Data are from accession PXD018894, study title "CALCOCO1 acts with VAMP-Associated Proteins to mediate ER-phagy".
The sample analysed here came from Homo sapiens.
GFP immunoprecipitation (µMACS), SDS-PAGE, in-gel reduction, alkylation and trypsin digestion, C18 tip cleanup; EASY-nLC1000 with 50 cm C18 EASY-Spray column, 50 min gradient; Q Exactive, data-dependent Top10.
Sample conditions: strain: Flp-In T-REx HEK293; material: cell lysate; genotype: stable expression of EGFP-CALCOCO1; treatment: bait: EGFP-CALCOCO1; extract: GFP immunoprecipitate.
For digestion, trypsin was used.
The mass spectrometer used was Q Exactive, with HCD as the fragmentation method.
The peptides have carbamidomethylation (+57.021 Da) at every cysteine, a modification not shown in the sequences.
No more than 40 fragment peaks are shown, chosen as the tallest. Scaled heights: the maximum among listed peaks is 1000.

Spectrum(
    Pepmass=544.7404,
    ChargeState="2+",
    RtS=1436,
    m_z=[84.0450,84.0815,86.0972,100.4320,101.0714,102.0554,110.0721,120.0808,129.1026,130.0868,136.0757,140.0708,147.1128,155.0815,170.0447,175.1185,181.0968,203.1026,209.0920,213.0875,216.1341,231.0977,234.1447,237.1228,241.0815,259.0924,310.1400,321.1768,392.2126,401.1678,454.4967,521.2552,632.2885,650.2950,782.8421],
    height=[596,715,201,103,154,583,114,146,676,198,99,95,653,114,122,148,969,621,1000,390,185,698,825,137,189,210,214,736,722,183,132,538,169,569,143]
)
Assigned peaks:
| m/z | ion |
|---|---|
| 84.0450 | a1 |
| 84.0815 | imm(K-NH3) |
| 101.0714 | imm(Q) |
| 102.0554 | imm(E) |
| 129.1026 | y1-H2O |
| 130.0868 | y1-NH3 |
| 147.1128 | y1 |
| 181.0968 | a2 |
| 203.1026 | int. TE-CO |
| 209.0920 | b2 |
| 213.0875 | int. TE-H2O |
| 216.1341 | y2-H2O |
| 231.0977 | int. TE |
| 234.1447 | y2 |
| 241.0815 | int. EE-H2O |
| 259.0924 | int. EE |
| 310.1400 | b3 |
| 321.1768 | y3 |
| 392.2126 | y4 |
| 521.2552 | y5 |
| 632.2885 | y6-H2O |
| 650.2950 | y6 |
ID: (-17.03)-QPTEEEASSK
ID confidence: firm, 99%
Also possible: none
Chemical formula: C44H69N11O21; Precursor error: -0.6 ppm; Backbone bonds with an ion: 8 of 9; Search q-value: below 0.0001; Species: Homo sapiens; Precursor neutral mass: 1087.466 Da; Order taken from the database: Q1-P2